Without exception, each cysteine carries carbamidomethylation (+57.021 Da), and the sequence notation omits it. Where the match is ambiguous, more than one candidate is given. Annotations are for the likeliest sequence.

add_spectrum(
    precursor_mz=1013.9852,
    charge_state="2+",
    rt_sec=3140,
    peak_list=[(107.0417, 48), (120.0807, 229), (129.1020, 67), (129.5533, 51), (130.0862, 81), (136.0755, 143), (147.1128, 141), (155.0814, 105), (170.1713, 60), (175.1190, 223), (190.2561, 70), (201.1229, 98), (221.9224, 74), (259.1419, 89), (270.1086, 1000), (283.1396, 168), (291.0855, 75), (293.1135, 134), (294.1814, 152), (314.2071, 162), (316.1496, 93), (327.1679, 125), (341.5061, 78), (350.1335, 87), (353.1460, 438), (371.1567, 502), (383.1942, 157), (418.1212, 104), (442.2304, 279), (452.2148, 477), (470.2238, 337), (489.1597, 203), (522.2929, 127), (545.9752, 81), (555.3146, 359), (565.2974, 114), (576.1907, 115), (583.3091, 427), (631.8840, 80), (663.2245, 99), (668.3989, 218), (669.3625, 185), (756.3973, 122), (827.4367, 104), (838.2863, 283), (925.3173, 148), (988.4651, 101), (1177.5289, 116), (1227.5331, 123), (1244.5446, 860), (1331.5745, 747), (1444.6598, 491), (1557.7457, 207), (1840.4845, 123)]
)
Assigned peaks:
ion	m/z
immonium F	120.0807
y1-H2O	129.1020
y1-NH3	130.0862
y1	147.1128
b2	155.0814
internal-TV	201.1229
b3	270.1086
y2	294.1814
internal-TVL	314.2071
internal-DTV	316.1496
internal-SFD	350.1335
b4-H2O	353.1460
b4	371.1567
internal-PCC	418.1212
a5	442.2304
b5-H2O	452.2148
b5	470.2238
internal-PCCA	489.1597
y4	522.2929
a6	555.3146
b6-H2O	565.2974
internal-PCCAS	576.1907
b6	583.3091
y5	669.3625
y6	756.3973
y7	827.4367
y10	1244.5446
y11	1331.5745
y12	1444.6598
y13	1557.7457
Leading candidate: PGDTVLLSPCCASFDLFK
Est. probability: 0.99
Modified residues: only the fixed ones | Chemical formula: C90H139N21O28S2 | Monoisotopic mass: 2025.9540 Da | Precursor mass error: +0.9 ppm | Intensity explained: 75% | Bond coverage: 13 of 17 | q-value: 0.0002 | Protein's organism: Prevotella intermedia | Measured neutral mass: 2025.956 Da | Order not fixed by the main ion series: P1-G2, P9-C11, D15-L16

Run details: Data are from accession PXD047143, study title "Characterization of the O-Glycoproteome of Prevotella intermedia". Organism(s): Prevotella intermedia ATCC 25611 = DSM 20706. Digest: trypsin. The measurements were made on Orbitrap Fusion Lumos.